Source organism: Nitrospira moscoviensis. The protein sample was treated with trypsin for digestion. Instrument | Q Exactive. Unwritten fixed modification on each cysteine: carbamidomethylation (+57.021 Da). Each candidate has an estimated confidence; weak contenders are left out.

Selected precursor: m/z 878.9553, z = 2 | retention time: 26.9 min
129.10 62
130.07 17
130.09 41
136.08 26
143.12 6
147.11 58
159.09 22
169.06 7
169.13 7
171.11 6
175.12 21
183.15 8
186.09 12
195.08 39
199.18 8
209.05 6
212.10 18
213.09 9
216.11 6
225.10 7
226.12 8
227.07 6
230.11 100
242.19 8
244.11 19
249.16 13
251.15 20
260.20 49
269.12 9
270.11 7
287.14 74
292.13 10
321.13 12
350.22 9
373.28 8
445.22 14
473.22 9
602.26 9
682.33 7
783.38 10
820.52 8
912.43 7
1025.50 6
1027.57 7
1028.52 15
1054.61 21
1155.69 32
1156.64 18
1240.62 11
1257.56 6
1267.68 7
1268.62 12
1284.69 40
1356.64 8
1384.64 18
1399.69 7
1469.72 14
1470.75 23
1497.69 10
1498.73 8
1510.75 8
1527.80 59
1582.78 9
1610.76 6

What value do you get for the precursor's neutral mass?
From (m/z − 1.00728) × 2 we get 1755.896 Da.

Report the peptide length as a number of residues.
14 residues.

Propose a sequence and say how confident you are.
1) TQGWETSFRYQIIK | firm, 99%

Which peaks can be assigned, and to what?
129.10 y1-H2O
130.09 y1-NH3
136.08 immonium Y
147.11 y1
159.09 immonium W
186.09 internal QG
212.10 b2-H2O
213.09 b2-NH3
216.11 internal GW-CO
230.11 b2
242.19 y2-H2O
244.11 internal GW
260.20 y2
269.12 b3-H2O
270.11 b3-NH3
287.14 b3
292.13 internal YQ
373.28 y3
445.22 a4
473.22 b4
602.26 b5
820.52 y6
1054.61 y8
1267.68 y10-NH3
1284.69 y10
1356.64 a11
1384.64 b11
1469.72 a12
1470.75 y11
1497.69 b12
1510.75 y12-NH3
1527.80 y12

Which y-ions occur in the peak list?
y1, y2, y3, y6, y8, y10, y11 and y12.

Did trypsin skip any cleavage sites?
1, C-terminal to R9.

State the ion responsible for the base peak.
What appears at m/z 230.11 is b2, namely the first 2 residues (TQ), charge 1+.

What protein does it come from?
Putative Vitamin B12 transporter BtuB (NITMOv2_1830, A0A0K2GBC1), residues 537 to 550.